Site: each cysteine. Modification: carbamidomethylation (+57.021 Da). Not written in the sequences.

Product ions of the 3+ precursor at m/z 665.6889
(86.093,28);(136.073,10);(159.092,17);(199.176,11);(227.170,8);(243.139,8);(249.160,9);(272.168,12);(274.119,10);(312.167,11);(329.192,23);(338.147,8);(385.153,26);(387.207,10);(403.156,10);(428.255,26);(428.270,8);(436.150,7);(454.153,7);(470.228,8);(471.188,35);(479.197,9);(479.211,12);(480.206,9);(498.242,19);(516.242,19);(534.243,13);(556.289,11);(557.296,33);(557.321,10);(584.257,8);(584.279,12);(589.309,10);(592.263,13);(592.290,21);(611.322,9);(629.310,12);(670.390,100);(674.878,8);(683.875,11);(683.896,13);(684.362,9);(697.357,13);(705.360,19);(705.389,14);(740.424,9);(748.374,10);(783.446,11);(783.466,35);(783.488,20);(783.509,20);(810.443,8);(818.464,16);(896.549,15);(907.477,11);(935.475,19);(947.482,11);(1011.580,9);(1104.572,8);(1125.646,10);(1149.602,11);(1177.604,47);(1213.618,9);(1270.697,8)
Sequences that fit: {"ESWLLPGSNDLLLEVGPR": "99%"}
Bonds covered: 12 of 17
Species: Homo sapiens
Residues whose order the peaks leave open: E1-W3, P6-S8, P17-R18
Labelled peaks: 670.390 [y6] | 783.466 [y7] | 557.296 [y5] | 86.093 [L/I immonium] | 428.255 [y4] | 385.153 [b3-H2O] | 329.192 [y3] | 516.242 [b4] | 498.242 [b4-H2O] | 159.092 [W immonium] | 896.549 [y8] | 272.168 [y2] | 312.167 [y3-NH3] | 683.875 [y13++] | 403.156 [b3] | 1125.646 [y10] | 274.119 [int SW] | 740.424 [y14++] | 611.322 [b5-H2O] | 1011.580 [y9] | 674.878 [y13-H2O++]

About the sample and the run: In terms of species, the sample is from Homo sapiens. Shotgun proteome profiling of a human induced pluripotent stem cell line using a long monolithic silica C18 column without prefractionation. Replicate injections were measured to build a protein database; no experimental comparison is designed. Recorded for this sample: material: induced pluripotent stem cells; strain: 32R1-P32. The enzyme used for digestion was trypsin. These spectra were measured on TripleTOF 5600.